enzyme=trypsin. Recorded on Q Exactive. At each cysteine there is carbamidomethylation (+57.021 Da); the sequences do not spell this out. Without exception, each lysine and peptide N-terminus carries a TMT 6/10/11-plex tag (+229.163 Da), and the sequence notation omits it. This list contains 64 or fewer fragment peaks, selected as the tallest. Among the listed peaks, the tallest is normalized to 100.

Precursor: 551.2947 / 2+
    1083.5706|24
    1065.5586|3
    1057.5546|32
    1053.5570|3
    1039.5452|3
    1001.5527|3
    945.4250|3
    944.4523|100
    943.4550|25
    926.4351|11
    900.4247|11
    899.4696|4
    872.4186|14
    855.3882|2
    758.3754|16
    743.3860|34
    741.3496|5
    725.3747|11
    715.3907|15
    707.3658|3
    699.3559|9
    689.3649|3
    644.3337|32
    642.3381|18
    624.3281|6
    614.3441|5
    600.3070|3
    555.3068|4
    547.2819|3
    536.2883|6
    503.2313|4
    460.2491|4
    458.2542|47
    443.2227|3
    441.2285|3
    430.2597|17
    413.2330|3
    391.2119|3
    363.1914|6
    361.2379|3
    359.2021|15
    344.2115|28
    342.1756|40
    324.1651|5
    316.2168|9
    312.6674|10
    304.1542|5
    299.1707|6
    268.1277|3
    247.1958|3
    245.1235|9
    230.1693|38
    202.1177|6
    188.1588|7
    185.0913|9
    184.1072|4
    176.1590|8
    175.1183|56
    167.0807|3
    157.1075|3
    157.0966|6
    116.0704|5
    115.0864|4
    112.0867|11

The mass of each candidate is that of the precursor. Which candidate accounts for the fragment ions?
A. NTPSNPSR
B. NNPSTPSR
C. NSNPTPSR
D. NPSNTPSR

Candidate B. Matched b and y ions: 5 for A, 11 for B, 7 for C and 7 for D.

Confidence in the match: firm
Annotation: [(175.1183, "y1"), (458.2542, "b2"), (342.1756, "y3-NH3"), (230.1693, "intact tag"), (743.3860, "b5"), (644.3337, "y6"), (344.2115, "b1"), (642.3381, "b4"), (430.2597, "a2"), (758.3754, "y7"), (359.2021, "y3"), (715.3907, "a5"), (725.3747, "b5-H2O"), (112.0867, "imm. R-NH3"), (316.2168, "a1"), (245.1235, "y2-NH3"), (185.0913, "internal-PS"), (624.3281, "b4-H2O"), (157.0966, "internal-PS-CO"), (614.3441, "a4"), (741.3496, "y7-NH3"), (555.3068, "b3"), (460.2491, "y4"), (157.1075, "y1-H2O"), (547.2819, "y5"), (443.2227, "y4-NH3"), (441.2285, "b2-NH3"), (167.0807, "internal-PS-H2O")]